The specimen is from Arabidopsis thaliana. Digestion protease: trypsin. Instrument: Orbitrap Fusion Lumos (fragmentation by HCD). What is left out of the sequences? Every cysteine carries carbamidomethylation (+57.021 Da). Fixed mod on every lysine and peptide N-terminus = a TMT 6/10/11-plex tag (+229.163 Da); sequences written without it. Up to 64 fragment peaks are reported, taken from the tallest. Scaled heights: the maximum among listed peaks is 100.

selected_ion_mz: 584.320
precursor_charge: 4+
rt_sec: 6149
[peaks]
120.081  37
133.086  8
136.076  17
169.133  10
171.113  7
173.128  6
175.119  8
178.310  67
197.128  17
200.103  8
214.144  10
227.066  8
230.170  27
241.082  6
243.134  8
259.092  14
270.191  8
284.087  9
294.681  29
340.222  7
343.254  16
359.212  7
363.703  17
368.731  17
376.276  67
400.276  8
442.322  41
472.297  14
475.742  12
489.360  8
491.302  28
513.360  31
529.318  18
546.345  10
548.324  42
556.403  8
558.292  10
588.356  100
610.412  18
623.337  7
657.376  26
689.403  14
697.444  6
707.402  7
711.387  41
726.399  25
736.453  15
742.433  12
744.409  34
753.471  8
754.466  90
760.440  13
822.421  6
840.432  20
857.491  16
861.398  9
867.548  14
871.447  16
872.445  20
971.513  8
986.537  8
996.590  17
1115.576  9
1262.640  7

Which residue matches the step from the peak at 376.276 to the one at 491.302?
Observed difference: 115.026. Matching residue: aspartate (D). Residue mass: 115.027.

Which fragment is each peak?
376.28: y1, 491.30: y2, 588.36: y3, 294.68: y3^2+, 689.40: y4, 760.44: y5, 359.21: b1, 472.30: b2, 529.32: b3, 657.38: b4, 744.41: b5, 857.49: b6, 986.54: b7, 1115.58: b8, 1262.64: b9, 742.43: y5-18, 726.40: b5-18, 120.08: imm. F, 230.17: tag ion

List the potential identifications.
EIGQSLEEFLAQATPDK
P(correct): 0.99

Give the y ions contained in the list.
y1, y2, y3, y4 and y5.